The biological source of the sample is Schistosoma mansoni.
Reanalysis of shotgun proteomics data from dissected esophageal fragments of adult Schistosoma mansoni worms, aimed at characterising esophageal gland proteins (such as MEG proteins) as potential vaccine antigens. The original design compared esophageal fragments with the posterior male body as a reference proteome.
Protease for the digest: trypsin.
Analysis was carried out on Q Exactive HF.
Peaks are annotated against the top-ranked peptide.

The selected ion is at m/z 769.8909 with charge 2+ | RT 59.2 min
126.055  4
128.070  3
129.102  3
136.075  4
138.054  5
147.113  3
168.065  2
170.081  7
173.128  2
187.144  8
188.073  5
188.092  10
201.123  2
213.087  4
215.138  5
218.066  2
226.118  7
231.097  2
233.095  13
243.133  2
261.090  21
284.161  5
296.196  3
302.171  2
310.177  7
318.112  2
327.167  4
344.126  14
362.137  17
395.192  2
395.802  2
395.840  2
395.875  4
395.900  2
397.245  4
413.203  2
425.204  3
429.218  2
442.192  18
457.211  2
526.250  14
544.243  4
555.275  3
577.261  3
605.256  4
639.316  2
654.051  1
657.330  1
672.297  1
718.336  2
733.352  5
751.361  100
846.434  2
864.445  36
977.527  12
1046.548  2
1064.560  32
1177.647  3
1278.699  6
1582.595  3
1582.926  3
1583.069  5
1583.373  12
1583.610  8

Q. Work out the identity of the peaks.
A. 751.361 = y6; 864.445 = y7; 1064.560 = y9; 261.090 = b2; 442.192 = internal-PQTD; 362.137 = b3; 344.126 = b3-H2O; 526.250 = y4; 233.095 = a2; 977.527 = y8; 187.144 = internal-TL-CO; 226.118 = internal-PQ; 310.177 = y2; 1278.699 = y11; 284.161 = internal-TLS-H2O; 733.352 = y6-H2O; 215.138 = internal-TL; 327.167 = internal-PQT; 605.256 = internal-PQTDY; 136.075 = Y immonium; 544.243 = b5-H2O; 213.087 = internal-ET-H2O; 425.204 = y3; 129.102 = y1-H2O; 147.113 = y1; 1177.647 = y10; 1046.548 = y9-H2O; 231.097 = internal-ET; 201.123 = internal-LS; 173.128 = internal-LS-CO; 846.434 = y7-H2O; 302.171 = internal-TLS; 457.211 = b4-H2O; 657.330 = b6-H2O

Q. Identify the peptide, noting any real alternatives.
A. {"METLSILPQTDYK": "high, 99%"}

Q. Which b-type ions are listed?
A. b2 and b3.

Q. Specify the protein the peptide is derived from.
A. Basement membrane-specific heparan sulfate proteoglycan core protein (A0A5K4F322), residues 6396 to 6408 (not unique: other genes encoding it, 1).

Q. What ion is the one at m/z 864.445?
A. It is y7 at m/z 864.445: the last 7 residues (LPQTDYK), charge 1+.